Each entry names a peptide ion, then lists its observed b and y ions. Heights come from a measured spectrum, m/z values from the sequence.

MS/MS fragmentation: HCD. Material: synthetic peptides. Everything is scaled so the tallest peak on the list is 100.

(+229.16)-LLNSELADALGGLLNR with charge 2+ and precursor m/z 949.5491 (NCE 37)
(175.119,22) <y1>|(289.162,5) <y2>|(343.254,66) <b1>|(402.246,5) <y3>|(456.338,34) <b2>|(515.330,3) <y4>|(570.381,22) <b3>|(572.352,5) <y5>|
(629.373,12) <y6>|(657.413,11) <b4>|(742.457,7) <y7>|(786.456,36) <b5>|(813.494,100) <y8>|(899.540,18) <b6>|(928.521,15) <y9>|(970.577,12) <b7>|
(999.558,16) <y10>|(1085.604,42) <b8>|(1112.642,21) <y11>|(1156.641,18) <b9>|(1241.685,10) <y12>|(1269.725,9) <b10>|(1326.747,4) <b11>|(1328.717,18) <y13>|
(1383.768,9) <b12>|(1442.760,27) <y14>|(1496.852,3) <b13>|(1555.844,29) <y15>|(1609.936,1) <b14>|(1723.979,6) <b15>

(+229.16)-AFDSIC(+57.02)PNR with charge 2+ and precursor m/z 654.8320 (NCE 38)
(175.119,69) <y1>|(289.162,2) <y2>|(301.207,51) <b1>|(386.215,29) <y3>|(448.276,17) <b2>|(546.245,14) <y4>|(563.303,98) <b3>|(650.335,63) <b4>|
(659.329,9) <y5>|(746.361,100) <y6>|(763.419,43) <b5>|(861.388,12) <y7>|(923.449,29) <b6>|(1008.457,20) <y8>

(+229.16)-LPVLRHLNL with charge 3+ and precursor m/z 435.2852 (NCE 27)
(132.102,15) <y1>|(246.145,16) <y2>|(343.254,29) <b1>|(404.784,25) <b5^2>|(473.313,100) <b6^2>|(481.301,1) <y8^2>|(496.288,1) <y4>|(529.855,89) <b7^2>|
(539.375,12) <b3>|(586.877,88) <b8^2>|(652.389,5) <y5>|(765.473,5) <y6>|(808.561,1) <b5>

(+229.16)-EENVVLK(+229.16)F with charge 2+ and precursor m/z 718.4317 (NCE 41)
(359.213,32) <b1>|(488.255,33) <b2>|(523.344,42) <y2>|(602.298,100) <b3>|(635.892,9) <b7^2>|(636.428,41) <y3>|(701.367,91) <b4>|(735.497,31) <y4>|
(800.435,85) <b5>|(834.565,9) <y5>|(913.519,35) <b6>|(948.608,9) <y6>|(1077.651,8) <y7>

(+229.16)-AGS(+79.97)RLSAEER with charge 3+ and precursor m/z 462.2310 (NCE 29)
(175.119,52) <y1>|(296.140,5) <y5^2>|(301.207,2) <b1>|(304.162,100) <y2>|(341.168,4) <b4^2>|(352.682,2) <y6^2>|(358.229,2) <b2>|(397.710,2) <b5^2>|
(430.733,12) <y7^2>|(433.204,15) <y3>|(476.744,2) <b7^2>|(504.241,17) <y4>|(541.266,9) <b8^2>|(591.273,25) <y5>|(605.787,5) <b9^2>|(704.357,16) <y6>

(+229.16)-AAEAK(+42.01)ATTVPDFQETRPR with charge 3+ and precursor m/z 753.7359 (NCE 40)
(175.119,14) <y1>|(265.164,19) <y4^2>|(272.172,29) <y2>|(301.207,25) <b1>|(371.718,37) <b5^2>|(372.244,16) <b2>|(393.714,5) <y6^2>|(407.237,7) <b6^2>|
(457.761,5) <b7^2>|(467.249,54) <y7^2>|(501.287,55) <b3>|(529.320,12) <y4>|(572.324,59) <b4>|(573.289,25) <y9^2>|(658.363,6) <y5>|(742.430,100) <b5>|
(813.467,54) <b6>|(914.514,18) <b7>|(916.467,22) <b15^2>|(933.490,22) <y7>|(1145.570,33) <y9>

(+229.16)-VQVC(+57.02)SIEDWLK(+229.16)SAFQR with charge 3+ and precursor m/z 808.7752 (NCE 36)
(175.119,25) <y1>|(303.178,5) <y2>|(329.239,27) <b1>|(450.246,5) <y3>|(457.297,29) <b2>|(483.290,5) <y6^2>|(521.283,5) <y4>|(539.832,5) <y7^2>|
(556.366,15) <b3>|(608.315,14) <y5>|(632.872,100) <y8^2>|(690.385,14) <y9^2>|(716.396,12) <b4>|(754.907,5) <y10^2>|(803.428,31) <b5>|(811.449,3) <y11^2>|
(854.965,7) <y12^2>|(909.005,12) <b11^2>|(916.512,8) <b6>|(934.980,14) <y13^2>|(952.521,7) <b12^2>|(965.573,12) <y6>|(984.514,12) <y14^2>|(988.040,8) <b13^2>|
(1045.555,10) <b7>|(1048.543,27) <y15^2>|(1061.574,8) <b14^2>|(1078.657,7) <y7>|(1125.603,19) <b15^2>|(1160.582,53) <b8>|(1264.736,10) <y8>|(1346.661,3) <b9>|
(1379.763,5) <y9>|(1508.806,5) <y10>|(1621.890,2) <y11>|(1868.953,2) <y13>

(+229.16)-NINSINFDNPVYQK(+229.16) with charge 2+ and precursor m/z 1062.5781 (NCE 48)
(344.213,100) <b1>|(376.276,30) <y1>|(457.297,32) <b2>|(504.334,13) <y2>|(571.340,45) <b3>|(658.372,36) <b4>|(667.398,14) <y3>|(771.456,10) <b5>|
(863.519,7) <y5>|(885.499,11) <b6>|(1147.594,5) <b8>

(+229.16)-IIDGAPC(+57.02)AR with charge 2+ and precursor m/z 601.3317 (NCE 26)
(175.119,15) <y1>|(343.254,38) <b1>|(456.338,12) <b2>|(503.239,8) <y4>|(571.365,90) <b3>|(628.387,4) <b4>|(631.298,100) <y6>|(699.424,39) <b5>|
(746.325,17) <y7>|(859.409,37) <y8>|(956.507,6) <b7>|(1027.544,8) <b8>

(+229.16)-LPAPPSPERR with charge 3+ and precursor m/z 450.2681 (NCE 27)
(166.114,62) <y2^2>|(175.119,15) <y1>|(279.161,18) <y4^2>|(331.220,4) <y2>|(343.254,25) <b1>|(371.204,5) <y6^2>|(419.730,46) <y7^2>|(455.249,2) <y8^2>|
(460.263,2) <y3>|(503.775,39) <y9^2>|(511.344,100) <b3>|(557.315,18) <y4>|(587.843,10) <b9^2>|(644.347,6) <y5>|(741.400,17) <y6>|(792.482,3) <b6>|
(838.453,1) <y7>|(1018.577,9) <b8>

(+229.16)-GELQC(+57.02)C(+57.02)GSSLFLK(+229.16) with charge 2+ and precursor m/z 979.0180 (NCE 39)
(287.192,22) <b1>|(376.276,100) <y1>|(416.234,95) <b2>|(489.360,47) <y2>|(529.318,46) <b3>|(636.428,39) <y3>|(657.377,52) <b4>|(749.512,13) <y4>|
(817.408,16) <b5>|(836.544,13) <y5>|(923.576,7) <y6>|(977.438,9) <b6>|(980.598,11) <y7>|(1034.460,8) <b7>|(1121.492,12) <b8>|(1140.628,9) <y8>|
(1208.524,15) <b9>|(1300.659,7) <y9>|(1321.608,10) <b10>|(1428.718,3) <y10>|(1468.676,6) <b11>|(1581.760,3) <b12>

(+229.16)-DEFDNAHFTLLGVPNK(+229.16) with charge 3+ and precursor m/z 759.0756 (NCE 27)
(294.189,3) <y3^2>|(376.276,5) <y1>|(490.319,2) <y2>|(529.741,19) <b7^2>|(587.371,100) <y3>|(603.275,18) <b8^2>|(653.799,29) <b9^2>|(677.906,2) <y10^2>|
(686.440,7) <y4>|(710.341,26) <b10^2>|(736.335,2) <b4>|(743.461,37) <y5>|(766.883,25) <b11^2>|(795.393,34) <b12^2>|(844.928,23) <b13^2>|(850.378,1) <b5>|
(856.545,12) <y6>|(921.415,10) <b6>|(969.629,5) <y7>|(1058.474,2) <b7>|(1070.677,4) <y8>|(1217.745,2) <y9>

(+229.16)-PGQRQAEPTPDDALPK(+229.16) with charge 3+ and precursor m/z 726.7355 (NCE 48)
(237.168,4) <y2^2>|(334.706,14) <b4^2>|(376.276,35) <y1>|(384.244,10) <b2>|(398.735,5) <b5^2>|(434.254,4) <b6^2>|(473.328,100) <y2>|(498.775,10) <b7^2>|
(512.303,11) <b3>|(547.301,4) <b8^2>|(586.413,5) <y3>|(597.825,2) <b9^2>|(657.450,4) <y4>|(668.404,6) <b4>|(703.865,3) <b11^2>|(761.378,7) <b12^2>|
(772.477,2) <y5>|(867.500,1) <b6>|(996.542,4) <b7>|(1521.750,1) <b12>

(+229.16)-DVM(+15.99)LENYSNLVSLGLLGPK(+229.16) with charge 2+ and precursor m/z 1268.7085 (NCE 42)
(345.197,88) <b1>|(376.276,42) <y1>|(444.266,56) <b2>|(473.328,81) <y2>|(530.350,100) <y3>|(591.301,22) <b3>|(643.434,37) <y4>|(704.385,6) <b4>|
(756.518,8) <y5>|(813.540,21) <y6>|(833.428,9) <b5>|(926.624,7) <y7>|(947.471,9) <b6>|(1013.656,12) <y8>|(1110.534,3) <b7>|(1112.724,3) <y9>|
(1225.808,2) <y10>|(1311.609,2) <b9>